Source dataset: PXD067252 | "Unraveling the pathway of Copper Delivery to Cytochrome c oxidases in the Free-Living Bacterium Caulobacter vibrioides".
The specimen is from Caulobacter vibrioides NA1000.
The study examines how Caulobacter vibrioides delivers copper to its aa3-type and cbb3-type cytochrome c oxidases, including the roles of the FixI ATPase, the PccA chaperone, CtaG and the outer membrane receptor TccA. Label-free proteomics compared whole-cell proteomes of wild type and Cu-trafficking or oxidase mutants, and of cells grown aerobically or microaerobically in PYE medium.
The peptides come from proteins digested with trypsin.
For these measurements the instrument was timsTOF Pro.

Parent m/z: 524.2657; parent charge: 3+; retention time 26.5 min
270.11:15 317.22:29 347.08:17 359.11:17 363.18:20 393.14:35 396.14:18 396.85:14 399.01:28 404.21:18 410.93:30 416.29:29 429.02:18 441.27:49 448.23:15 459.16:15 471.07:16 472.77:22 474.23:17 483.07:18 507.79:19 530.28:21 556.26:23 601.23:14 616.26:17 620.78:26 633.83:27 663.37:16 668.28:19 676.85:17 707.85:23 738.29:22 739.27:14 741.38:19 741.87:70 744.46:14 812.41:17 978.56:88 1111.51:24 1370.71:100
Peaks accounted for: 317.22: y3 +GIK, 416.29: y4 +V, 744.46: y7 +QSI, 441.27: y8²⁺ +H, 978.56: y9 +P, 1370.71: y12 +DYN, 676.85: y12-H2O²⁺, 741.38: y13-H2O²⁺, 741.87: y13-NH3²⁺, 393.14: internal-DYN
Top hit: AEDYNPHQSIVGIK (90%)
Theoretical neutral mass: 1569.7787 Da | Backbone bonds with an ion: 6 of 13 | Protein's organism: Caulobacter vibrioides | Measured neutral mass: 1569.775 Da | Order taken from the database: A1-E2, D3-N5, Q8-I10, G12-K14